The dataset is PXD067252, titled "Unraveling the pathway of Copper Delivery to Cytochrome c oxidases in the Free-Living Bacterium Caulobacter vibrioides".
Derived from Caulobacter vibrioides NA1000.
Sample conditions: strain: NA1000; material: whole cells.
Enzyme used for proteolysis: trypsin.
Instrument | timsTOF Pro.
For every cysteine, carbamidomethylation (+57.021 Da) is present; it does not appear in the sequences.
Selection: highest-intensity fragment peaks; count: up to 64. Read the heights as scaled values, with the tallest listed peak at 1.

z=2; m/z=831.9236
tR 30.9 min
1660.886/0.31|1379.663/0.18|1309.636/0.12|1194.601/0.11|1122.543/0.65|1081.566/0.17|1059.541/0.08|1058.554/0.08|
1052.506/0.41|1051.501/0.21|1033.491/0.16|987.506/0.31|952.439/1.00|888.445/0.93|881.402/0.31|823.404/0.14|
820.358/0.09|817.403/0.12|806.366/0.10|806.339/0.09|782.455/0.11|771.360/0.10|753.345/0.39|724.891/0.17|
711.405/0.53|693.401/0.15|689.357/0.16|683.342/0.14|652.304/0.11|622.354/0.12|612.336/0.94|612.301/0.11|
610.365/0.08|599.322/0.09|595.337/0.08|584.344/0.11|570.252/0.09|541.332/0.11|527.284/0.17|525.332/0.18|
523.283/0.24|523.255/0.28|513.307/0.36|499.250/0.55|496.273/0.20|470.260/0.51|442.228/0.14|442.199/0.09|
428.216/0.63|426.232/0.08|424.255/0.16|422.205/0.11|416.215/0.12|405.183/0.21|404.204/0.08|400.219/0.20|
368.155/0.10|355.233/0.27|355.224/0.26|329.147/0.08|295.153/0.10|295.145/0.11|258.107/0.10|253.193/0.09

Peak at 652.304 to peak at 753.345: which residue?
Observed 101.041, residue mass 101.048, matched to threonine (T).

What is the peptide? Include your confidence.
GLIADAAVAQTETQM(+15.99)K
Posterior probability: 0.99

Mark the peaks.
internal ADA at 258.11, internal ADAA at 329.15, b4 at 355.23, internal VAQT at 400.22, y3-NH3 at 405.18, y3 at 422.21, b5 at 470.26, y4 at 523.26, b6-H2O at 523.28, a7 at 584.34, b7 at 612.34, y5 at 652.30, b8-H2O at 693.40, b8 at 711.41, y6 at 753.35, y7-CH4SO at 817.40, precursor-NH3 2+ at 823.40, y7 at 881.40, y8-CH4SO at 888.45, y8 at 952.44, y9-CH4SO at 987.51, y9-H2O at 1033.49, y9 at 1051.50, y10-CH4SO at 1058.55, y10 at 1122.54, y13 at 1379.66

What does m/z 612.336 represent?
The peak at m/z 612.336 belongs to b7, i.e. the first 7 residues (GLIADAA), charge 1+.

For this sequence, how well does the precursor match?
The mass error is +1.9 ppm, as the calculated m/z is 831.9220.

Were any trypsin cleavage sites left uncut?
No missed cleavages.